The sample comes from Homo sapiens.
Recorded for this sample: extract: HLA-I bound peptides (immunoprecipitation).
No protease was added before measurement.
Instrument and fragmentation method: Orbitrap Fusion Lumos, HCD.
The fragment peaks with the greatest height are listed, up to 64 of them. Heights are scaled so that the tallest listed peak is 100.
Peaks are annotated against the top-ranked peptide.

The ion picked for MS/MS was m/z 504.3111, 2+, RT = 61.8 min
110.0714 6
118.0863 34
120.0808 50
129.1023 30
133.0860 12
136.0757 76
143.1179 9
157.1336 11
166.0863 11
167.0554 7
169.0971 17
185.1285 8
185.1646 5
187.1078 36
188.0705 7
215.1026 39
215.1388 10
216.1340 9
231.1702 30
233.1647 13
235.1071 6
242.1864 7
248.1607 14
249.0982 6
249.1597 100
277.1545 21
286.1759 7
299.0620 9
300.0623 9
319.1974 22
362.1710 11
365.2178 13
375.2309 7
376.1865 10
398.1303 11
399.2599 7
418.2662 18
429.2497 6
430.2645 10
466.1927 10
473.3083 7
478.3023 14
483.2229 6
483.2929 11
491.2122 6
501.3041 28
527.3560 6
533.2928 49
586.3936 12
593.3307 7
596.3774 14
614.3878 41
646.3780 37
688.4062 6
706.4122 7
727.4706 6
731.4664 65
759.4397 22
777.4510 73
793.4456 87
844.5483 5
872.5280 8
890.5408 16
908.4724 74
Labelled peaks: 118.0863 y1 +V, 231.1702 y2 +L, 731.4664 y7, 844.5483 y8 +I, 277.1545 b2 +YI, 593.3307 b5 +SKT, 706.4122 b6 +I, 777.4510 b7 +A, 890.5408 b8 +L, 688.4062 b6-H2O, 759.4397 b7-H2O, 872.5280 b8-H2O, 249.1597 a2, 286.1759 int(TIA), 399.2599 int(TIAL), 430.2645 int(ISKT), 136.0757 immonium Y
Best candidate: YISKTIALV - 99%
Modified residues: none | Mass error: +1.4 ppm | Matched intensity: 37% | Bond coverage: 6 of 8 | Protein: Exocyst complex component 3-like protein 2 (EXOC3L2, Q2M3D2) | Organism: Homo sapiens | Order not shown by the fragments: S3-T5
Probable co-eluting peptide: VDFIDVATK, 2+, precursor 504.27. Ions: 215.1026 b2, 248.1607 y2, 319.1974 y3, 362.1710 b3, 418.2662 y4, 533.2928 y5, 646.3780 y6, 793.4456 y7, 908.4724 y8